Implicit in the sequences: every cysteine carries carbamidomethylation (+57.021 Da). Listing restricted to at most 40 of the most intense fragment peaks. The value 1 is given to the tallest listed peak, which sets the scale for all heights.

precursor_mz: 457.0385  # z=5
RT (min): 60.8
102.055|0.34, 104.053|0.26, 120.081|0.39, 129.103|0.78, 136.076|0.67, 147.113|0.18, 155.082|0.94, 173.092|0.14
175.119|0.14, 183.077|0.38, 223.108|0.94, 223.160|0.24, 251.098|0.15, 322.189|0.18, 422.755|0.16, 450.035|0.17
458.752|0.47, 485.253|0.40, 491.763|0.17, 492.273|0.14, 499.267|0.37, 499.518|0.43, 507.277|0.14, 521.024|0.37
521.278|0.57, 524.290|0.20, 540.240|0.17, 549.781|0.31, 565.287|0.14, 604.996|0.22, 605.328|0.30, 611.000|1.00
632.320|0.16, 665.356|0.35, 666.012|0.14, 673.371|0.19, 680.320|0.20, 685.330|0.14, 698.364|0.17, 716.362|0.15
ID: EASYDEIKNAIKEESEGKLK - probable
Molecular formula: C98H161N25O37
Mass error: +3.3 ppm
Share of listed intensity explained: 34%
Neutral mass: 2280.156 Da
Residues whose order the peaks leave open: E1-S3, D5-K8, N9-I11, K12-E16, G17-L19
Marked peaks:
mz,ion
102.055,a(1)
129.103,y(1)-H2O
136.076,imm Y
147.113,y(1)
173.092,a(2)
183.077,b(2)-H2O
223.160,y(4)^2+
524.290,y(9)^2+
611.000,y(16)^3+
665.356,y(17)^3+
673.371,y(12)^2+

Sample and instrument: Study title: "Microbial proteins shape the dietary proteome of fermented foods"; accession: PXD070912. The proteins had been digested by trypsin. Recorded with HCD fragmentation (instrument: Orbitrap Exploris 480).